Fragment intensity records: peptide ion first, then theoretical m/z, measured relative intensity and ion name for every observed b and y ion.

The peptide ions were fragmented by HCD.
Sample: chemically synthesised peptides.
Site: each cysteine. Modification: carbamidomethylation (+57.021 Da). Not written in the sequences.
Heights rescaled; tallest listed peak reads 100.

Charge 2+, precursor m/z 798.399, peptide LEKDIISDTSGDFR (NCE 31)
175.119=6 "y1"; 243.134=12 "b2"; 322.187=89 "y2";
371.229=8 "b3"; 437.214=1 "y3"; 486.256=58 "b4";
494.236=4 "y4"; 581.268=5 "y5"; 599.340=42 "b5";
677.336=61 "y12^2"; 682.315=33 "y6"; 712.424=17 "b6";
741.857=11 "y13^2"; 797.342=20 "y7"; 799.456=3 "b7";
884.374=100 "y8"; 914.483=3 "b8"; 997.458=87 "y9";
1110.543=31 "y10"; 1225.570=49 "y11"; 1274.611=7 "b12";
1353.664=9 "y12"

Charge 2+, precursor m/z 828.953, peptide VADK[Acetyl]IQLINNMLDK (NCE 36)
147.113=17 "y1"; 171.113=45 "b2"; 262.140=37 "y2";
286.140=100 "b3"; 375.224=37 "y3"; 456.245=62 "b4";
506.264=30 "y4"; 569.329=11 "b5"; 620.307=31 "y5";
734.350=77 "y6"; 847.434=57 "y7"; 960.518=51 "y8";
1088.577=50 "y9"; 1201.661=34 "y10"; 1371.766=2 "y11"

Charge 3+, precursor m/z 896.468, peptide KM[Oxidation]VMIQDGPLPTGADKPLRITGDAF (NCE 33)
166.086=21 "y1"; 237.123=8 "y2"; 276.138=13 "b2";
374.198=6 "b6^2"; 375.206=13 "b3"; 431.712=9 "b7^2";
460.222=10 "b8^2"; 506.247=21 "b4"; 508.749=3 "b9^2";
559.322=8 "y10^2"; 619.331=30 "b5"; 652.354=2 "y12^2";
680.865=7 "y13^2"; 731.388=8 "y14^2"; 747.389=7 "b6";
779.405=8 "y7"; 779.915=70 "y15^2"; 836.457=2 "y16^2";
862.416=10 "b7"; 884.983=7 "y17^2"; 892.489=6 "y8";
913.494=26 "y18^2"; 919.438=47 "b8"; 971.007=9 "y19^2";
989.541=100 "y9"; 1035.037=4 "y20^2"; 1091.579=6 "y21^2";
1117.636=49 "y10"; 1129.574=15 "b10"; 1206.633=4 "y23^2";
1232.663=12 "y11"; 1303.700=5 "y12"; 1360.722=12 "y13";
1461.770=6 "y14"; 1558.822=6 "y15"